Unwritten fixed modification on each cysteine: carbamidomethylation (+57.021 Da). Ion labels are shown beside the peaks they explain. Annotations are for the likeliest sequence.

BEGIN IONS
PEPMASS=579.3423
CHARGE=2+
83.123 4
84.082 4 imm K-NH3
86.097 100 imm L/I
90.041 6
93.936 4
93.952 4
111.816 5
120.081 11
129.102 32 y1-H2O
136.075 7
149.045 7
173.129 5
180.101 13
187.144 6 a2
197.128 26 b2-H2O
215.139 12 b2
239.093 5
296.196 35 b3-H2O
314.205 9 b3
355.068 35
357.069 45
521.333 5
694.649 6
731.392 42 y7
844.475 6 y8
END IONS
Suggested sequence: LTVLPVSVSDK
Estimated probability: 90%
Molecular formula: C52H92N12O17
Calculated mass: 1156.6703 Da
Share of listed intensity explained: 63%
Bond coverage: 3 of 10
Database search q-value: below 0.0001
Source protein: site-specific DNA-methyltransferase (adenine-specific) (NVIE_002880, A0A060HCM2)
Location: 843-853
Taxon: Nitrososphaera viennensis
Measured neutral mass: 1156.670 Da
Stretches of unproven order: L1-T2, P5-K11

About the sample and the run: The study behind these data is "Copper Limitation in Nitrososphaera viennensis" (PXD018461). The sample was taken from Nitrososphaera viennensis EN76. The proteins underwent trypsin digestion. Instrument = Q Exactive Plus. Fragment peaks have been charge-reduced to 1+ wherever their charge could be determined.